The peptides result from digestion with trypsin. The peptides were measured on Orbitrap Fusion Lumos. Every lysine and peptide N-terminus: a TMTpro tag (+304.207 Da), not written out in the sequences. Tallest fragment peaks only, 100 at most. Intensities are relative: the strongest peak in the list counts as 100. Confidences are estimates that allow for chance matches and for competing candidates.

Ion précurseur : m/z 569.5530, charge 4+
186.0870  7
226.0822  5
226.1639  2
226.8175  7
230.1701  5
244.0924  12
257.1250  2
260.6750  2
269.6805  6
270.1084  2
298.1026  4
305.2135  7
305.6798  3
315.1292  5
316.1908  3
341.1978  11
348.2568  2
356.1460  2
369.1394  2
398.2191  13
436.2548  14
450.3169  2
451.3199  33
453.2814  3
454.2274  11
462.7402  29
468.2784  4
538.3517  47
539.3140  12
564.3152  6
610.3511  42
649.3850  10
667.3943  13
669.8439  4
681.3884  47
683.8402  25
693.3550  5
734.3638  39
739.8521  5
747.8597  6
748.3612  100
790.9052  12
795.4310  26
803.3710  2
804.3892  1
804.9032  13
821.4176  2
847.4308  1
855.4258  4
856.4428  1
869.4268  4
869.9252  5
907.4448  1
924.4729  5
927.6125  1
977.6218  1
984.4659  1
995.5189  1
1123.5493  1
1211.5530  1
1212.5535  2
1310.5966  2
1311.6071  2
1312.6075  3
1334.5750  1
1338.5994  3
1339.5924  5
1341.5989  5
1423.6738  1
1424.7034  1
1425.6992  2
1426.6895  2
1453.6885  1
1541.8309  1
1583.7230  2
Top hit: MQEQYRPEEIESK, 99%
Modifications: only the fixed ones | Formula: C86[13C]14H161N21[15N]4O32S | Calculated mass: 2274.1811 Da | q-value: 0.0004 | Observed mass: 2274.183 Da
Annotated peaks: 226.1639: y1^2; 260.6750: y2-18^2; 269.6805: y2^2; 305.2135: cleaved tag; 356.1460: int(PEE); 436.2548: b1; 451.3199: y1; 538.3517: y2; 564.3152: b2; 649.3850: y3-18; 667.3943: y3; 683.8402: b8^2; 693.3550: b3; 739.8521: b9-17^2; 748.3612: b9^2; 804.3892: b4-17; 804.9032: b10^2; 821.4176: b4; 856.4428: y11^2; 869.4268: b11^2; 869.9252: b11^2+i; 1123.5493: b6-17